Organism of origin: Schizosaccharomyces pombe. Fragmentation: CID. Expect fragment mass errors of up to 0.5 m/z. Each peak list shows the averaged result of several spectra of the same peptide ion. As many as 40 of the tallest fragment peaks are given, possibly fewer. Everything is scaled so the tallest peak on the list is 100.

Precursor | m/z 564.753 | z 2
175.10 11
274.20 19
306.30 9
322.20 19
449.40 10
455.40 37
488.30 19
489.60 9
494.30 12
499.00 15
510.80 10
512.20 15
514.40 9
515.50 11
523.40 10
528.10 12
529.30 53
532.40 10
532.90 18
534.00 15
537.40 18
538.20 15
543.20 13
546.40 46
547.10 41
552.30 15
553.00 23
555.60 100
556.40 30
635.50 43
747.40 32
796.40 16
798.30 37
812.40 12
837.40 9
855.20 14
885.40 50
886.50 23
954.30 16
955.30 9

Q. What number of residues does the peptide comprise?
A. It has 10 residues.

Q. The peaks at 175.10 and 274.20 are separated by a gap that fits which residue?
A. The peaks are 99.10 apart, matching valine (V) with residue mass 99.07.

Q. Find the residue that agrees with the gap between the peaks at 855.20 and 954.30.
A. The gap comes to 99.10. The residue that fits is valine (V), residue mass 99.07.

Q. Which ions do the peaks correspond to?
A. 555.60 = parent-H2O++; 885.40 = y7; 635.50 = y5; 798.30 = y6; 886.50 = y7 M+1; 488.30 = y4; 274.20 = y2; 954.30 = b9; 855.20 = b8; 494.30 = b5; 175.10 = y1; 837.40 = b8-H2O; 955.30 = b9 M+1

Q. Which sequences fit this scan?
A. GGESYM(ox)DVVR (99%)

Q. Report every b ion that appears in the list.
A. b5, b8 and b9.

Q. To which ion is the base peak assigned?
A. Ion: parent-H2O++. m/z: 555.60. Corresponds to the whole peptide after loss of water.

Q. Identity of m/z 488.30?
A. At m/z 488.30: y4, corresponding to the last 4 residues (DVVR), charge 1+.